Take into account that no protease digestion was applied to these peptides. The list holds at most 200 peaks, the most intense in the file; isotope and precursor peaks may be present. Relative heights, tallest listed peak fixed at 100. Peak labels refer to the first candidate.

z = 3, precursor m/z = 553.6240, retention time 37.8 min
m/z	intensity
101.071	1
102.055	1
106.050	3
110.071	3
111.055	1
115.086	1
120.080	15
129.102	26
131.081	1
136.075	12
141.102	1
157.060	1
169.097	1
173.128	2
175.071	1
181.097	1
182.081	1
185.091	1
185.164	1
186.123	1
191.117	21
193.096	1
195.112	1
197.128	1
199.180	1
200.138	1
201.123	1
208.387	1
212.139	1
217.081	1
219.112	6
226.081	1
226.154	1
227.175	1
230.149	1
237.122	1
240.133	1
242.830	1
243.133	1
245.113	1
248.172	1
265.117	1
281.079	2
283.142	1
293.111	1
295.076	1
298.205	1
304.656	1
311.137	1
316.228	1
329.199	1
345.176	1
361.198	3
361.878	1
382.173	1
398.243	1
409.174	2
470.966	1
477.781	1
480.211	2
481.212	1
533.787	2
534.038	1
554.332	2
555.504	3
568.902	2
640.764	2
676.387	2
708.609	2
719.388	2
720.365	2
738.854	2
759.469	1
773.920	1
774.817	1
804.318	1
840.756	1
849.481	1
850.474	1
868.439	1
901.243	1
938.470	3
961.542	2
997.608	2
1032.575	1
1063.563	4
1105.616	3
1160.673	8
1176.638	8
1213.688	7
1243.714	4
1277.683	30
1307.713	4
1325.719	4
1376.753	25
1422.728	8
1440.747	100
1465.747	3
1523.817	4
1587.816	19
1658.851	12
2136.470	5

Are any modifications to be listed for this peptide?
Yes. Modification(s): oxidation on M13.

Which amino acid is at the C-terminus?
Aspartate, i.e. D.

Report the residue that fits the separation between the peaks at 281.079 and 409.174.
The difference is 128.095, which corresponds to lysine (K), residue mass 128.095.

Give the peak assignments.
281.079 is y2, 409.174 is y3, 480.211 is y4, 304.656 is y5²⁺, 361.198 is y6²⁺, 1063.563 is y9, 1176.638 is y10, 1277.683 is y11, 1440.747 is y12, 1587.816 is y13, 219.112 is b2, 382.173 is b3, 938.470 is b8, 217.081 is y2-CH4SO, 345.176 is y3-CH4SO, 329.199 is y6-CH4SO²⁺, 1213.688 is y11-CH4SO, 1376.753 is y12-CH4SO, 1422.728 is y12-H2O, 1523.817 is y13-CH4SO, 191.117 is a2, 1658.851 is precursor, 200.138 is int KA, 237.122 is int YT-CO, 265.117 is int YT, 283.142 is int FY-CO, 311.137 is int FY, 120.080 is immonium F, 136.075 is immonium Y, 481.212 is y4 isotope

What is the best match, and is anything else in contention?
  AFYTLARDIKAKM[+15.9949]D (0.99)

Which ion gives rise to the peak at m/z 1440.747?
That's y12 at m/z 1440.747, in other words the last 12 residues (YTLARDIKAKMD), charge 1+.